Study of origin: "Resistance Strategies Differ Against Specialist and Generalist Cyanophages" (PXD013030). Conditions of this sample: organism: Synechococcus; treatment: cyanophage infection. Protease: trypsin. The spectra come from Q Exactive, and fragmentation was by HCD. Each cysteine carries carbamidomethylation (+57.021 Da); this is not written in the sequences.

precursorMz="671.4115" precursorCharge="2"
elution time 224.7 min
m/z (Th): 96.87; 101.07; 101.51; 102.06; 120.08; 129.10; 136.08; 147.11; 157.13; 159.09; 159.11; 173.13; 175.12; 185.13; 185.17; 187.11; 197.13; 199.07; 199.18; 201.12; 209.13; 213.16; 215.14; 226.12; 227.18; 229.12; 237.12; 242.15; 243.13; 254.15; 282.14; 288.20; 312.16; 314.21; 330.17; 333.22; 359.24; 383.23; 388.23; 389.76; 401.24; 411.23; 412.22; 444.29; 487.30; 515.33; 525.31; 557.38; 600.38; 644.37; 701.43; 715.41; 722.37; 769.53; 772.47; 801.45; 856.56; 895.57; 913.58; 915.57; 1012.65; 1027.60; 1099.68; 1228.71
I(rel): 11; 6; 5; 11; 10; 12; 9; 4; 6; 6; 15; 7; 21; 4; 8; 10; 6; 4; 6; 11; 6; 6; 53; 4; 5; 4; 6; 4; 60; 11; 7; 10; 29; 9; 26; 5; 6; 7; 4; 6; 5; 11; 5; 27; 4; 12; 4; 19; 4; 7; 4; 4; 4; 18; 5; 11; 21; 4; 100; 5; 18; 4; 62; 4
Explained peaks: immonium E (102.06); internal SV-CO (159.11); y1 (175.12); internal VL-CO (185.17); internal SV (187.11); internal LL-CO (199.18); internal VL (213.16); a2 (215.14); internal LL (227.18); b2 (243.13); y2 (288.20); b3-H2O (312.16); b3 (330.17); b4-H2O (411.23); y4 (444.29); y5 (557.38); y7 (769.53); y8 (856.56); y9-H2O (895.57); y9 (913.58); y10 (1012.65); y11 (1099.68)
Best hit: LESVGSVLLGVLR (secure, 99%)
Intensity explained: 67%
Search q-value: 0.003
Neutral mass: 1340.808 Da